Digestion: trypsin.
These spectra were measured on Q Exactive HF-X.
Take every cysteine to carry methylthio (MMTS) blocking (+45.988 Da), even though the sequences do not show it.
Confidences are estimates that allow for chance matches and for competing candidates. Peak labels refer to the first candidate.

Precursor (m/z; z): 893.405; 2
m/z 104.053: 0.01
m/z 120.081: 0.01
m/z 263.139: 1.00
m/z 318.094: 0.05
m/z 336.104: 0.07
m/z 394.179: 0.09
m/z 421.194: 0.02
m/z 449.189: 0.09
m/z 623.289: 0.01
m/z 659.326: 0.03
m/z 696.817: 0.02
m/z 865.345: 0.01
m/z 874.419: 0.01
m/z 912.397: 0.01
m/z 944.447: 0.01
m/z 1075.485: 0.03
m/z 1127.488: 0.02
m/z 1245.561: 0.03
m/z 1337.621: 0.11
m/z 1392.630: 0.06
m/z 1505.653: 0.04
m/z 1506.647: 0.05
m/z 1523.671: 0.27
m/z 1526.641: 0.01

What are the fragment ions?
- y_2, 263.139
- y_3, 394.179
- y_7, 912.397
- y_9, 1127.488
- y_11, 1337.621
- b_3, 336.104
- b_4, 449.189
- b_6, 659.326
- b_8, 874.419
- b_11, 1245.561
- b_12, 1392.630
- b_13, 1523.671
- b_3-H2O, 318.094
- b_13-H2O, 1505.653
- b_13-NH3, 1506.647
- a_4, 421.194
- immonium M, 104.053
- immonium F, 120.081

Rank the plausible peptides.
CSVLPLSQNQEFMPF
Certainty: 99%

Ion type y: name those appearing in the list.
y2, y3, y7, y9 and y11.

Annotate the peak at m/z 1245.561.
What appears at m/z 1245.561 is b_11, namely the first 11 residues (CSVLPLSQNQE), charge 1+.